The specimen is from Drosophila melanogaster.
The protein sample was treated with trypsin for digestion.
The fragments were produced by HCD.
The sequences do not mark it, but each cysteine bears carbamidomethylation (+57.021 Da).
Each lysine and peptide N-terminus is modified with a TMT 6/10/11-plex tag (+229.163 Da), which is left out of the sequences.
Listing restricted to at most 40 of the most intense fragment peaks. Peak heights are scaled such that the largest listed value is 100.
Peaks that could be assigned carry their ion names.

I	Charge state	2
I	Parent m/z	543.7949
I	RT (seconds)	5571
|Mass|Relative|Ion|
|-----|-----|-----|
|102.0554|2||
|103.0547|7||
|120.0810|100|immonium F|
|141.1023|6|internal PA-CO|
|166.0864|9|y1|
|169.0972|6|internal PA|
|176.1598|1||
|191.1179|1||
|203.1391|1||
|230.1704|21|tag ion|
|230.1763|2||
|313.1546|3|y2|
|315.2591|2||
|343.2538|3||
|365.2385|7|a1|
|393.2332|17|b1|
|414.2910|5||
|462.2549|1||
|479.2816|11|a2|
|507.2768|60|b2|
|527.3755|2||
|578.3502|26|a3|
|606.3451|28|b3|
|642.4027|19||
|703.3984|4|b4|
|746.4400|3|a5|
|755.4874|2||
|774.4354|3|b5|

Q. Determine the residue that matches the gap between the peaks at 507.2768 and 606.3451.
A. The interval measures 99.0683 and matches valine (V), residue mass 99.0684.

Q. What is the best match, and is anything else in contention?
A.
1. YNVPAFF (confidence 99%)

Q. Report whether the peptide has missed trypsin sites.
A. Zero missed sites.